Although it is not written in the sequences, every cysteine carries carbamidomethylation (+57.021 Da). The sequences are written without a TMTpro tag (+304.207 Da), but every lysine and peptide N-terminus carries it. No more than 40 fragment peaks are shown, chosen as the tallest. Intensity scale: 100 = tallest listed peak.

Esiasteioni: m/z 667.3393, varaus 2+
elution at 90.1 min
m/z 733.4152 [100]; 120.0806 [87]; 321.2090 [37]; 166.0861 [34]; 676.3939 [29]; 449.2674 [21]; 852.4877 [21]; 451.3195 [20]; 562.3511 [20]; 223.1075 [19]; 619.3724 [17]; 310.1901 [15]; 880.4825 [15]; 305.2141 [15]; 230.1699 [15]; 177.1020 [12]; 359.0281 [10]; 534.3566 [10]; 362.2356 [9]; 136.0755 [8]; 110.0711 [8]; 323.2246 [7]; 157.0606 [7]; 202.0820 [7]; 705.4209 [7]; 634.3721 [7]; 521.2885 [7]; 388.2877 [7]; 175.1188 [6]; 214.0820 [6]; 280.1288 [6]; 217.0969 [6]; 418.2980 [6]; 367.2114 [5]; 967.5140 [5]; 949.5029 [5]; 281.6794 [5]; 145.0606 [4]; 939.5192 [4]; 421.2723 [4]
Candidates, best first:
1) GSLGGGFSSGGF, 99%
Calculated mass: 1332.6635 Da; Error: +0.4 ppm; Share of listed intensity explained: 70%; Bonds covered: 11 of 11; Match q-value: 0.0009; Protein's organism: Homo sapiens; Specificity: one end was not made by the enzyme; Order taken from the database: none
Peaks accounted for: 120.08 imm. F | 145.06 int SG | 166.09 y1 | 202.08 int SGG | 223.11 y2 | 280.13 y3 | 305.21 intact tag | 362.24 b1 | 421.27 a2 | 449.27 b2 | 534.36 a3 | 562.35 b3 | 619.37 b4 | 676.39 b5 | 705.42 a6 | 733.42 b6 | 852.49 a7 | 880.48 b7 | 939.52 a8 | 949.50 b8-H2O | 967.51 b8

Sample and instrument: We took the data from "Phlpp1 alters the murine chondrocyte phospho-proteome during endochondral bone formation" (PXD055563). Sample species: Mus musculus. Conditions of this sample: material: chondrocytes; extract: total protein (unenriched); fraction: 06. The digesting enzyme was trypsin. Tandem mass spectra were obtained on Orbitrap Fusion Lumos.